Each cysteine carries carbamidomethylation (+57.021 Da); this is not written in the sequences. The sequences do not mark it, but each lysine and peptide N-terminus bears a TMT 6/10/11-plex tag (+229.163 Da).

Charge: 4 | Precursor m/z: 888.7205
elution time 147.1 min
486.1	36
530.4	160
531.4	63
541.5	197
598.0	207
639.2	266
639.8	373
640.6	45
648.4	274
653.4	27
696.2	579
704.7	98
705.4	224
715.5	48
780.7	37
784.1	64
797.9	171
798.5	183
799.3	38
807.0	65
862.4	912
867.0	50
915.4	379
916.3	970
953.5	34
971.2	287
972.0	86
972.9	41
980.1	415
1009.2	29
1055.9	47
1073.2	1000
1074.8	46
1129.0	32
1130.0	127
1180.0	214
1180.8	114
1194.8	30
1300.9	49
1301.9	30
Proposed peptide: THGIEADQITLWQPYEFDLADVHLPGK
P(correct): 99%
Modified residues: only the fixed ones; Elemental formula: C158[13C]8H249N37[15N]2O47; Calculated mass: 3550.8502 Da; Precursor error: +0.8 ppm; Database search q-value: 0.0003; Protein: Ubiquitin carboxyl-terminal hydrolase 47 C-terminal domain-containing protein (PAPYR_2407, A0ABQ8UQB4); Protein's organism: Paratrimastix pyriformis
Peak identities: 862.4 b13^2; 915.4 y14^2; 648.4 b10^2; 1180.0 y18^2; 598.0 b9^2; 541.5 b8^2; 797.9 b12^2; 530.4 y3; 1130.0 b17^2; 531.4 y3 M+1; 867.0 y13^2; 715.5 y16^3; 1074.8 y26^3; 780.7 y5; 953.5 b7; 1129.0 y17^2; 1194.8 b9; 653.4 y15^3

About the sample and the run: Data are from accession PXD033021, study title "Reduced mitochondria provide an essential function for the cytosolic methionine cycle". organism=Paratrimastix pyriformis. The sample: material: cells; tmt channels: differential centrifugation subcellular fractions (LOPIT). For digestion, trypsin was used. The instrument was Orbitrap Fusion, and the fragmentation method was CID. Fragment masses are of low resolution, good to about 0.5 m/z.